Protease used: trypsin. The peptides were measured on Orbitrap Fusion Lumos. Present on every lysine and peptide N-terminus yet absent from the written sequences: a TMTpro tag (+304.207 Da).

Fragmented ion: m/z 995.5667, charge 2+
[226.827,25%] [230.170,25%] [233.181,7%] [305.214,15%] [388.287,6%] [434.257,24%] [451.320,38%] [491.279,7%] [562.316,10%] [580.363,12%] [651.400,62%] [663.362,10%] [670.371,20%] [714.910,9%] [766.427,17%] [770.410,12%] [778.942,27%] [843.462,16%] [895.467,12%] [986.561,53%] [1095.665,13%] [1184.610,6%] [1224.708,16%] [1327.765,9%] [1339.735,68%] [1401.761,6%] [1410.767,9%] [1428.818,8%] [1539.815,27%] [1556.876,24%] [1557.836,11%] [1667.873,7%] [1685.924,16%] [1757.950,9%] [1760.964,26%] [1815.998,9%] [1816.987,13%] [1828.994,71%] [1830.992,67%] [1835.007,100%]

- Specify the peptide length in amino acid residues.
  A total of 10 residues.

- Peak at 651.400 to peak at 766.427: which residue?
  With a residue mass of 115.027, aspartate (D) matches the gap of 115.027.

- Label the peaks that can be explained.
  451.320 = y1 +K, 580.363 = y2 +E, 651.400 = y3 +A, 766.427 = y4 +D, 895.467 = y5 +E, 1327.765 = y6 +K, 1428.818 = y7 +T, 714.910 = y7^2, 1556.876 = y9 +GA, 778.942 = y9^2, 434.257 = b1 +E, 491.279 = b2 +G, 562.316 = b3 +A, 663.362 = b4 +T, 1095.665 = b5 +K, 1224.708 = b6 +E, 1339.735 = b7 +D, 670.371 = b7^2, 1410.767 = b8 +A, 1539.815 = b9 +E, 770.410 = b9^2, 986.561 = prec-18^2, 305.214 = whole tag

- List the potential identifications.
  EGATKEDAEK
Estimated confidence: confident, 99%
Not ruled out: none found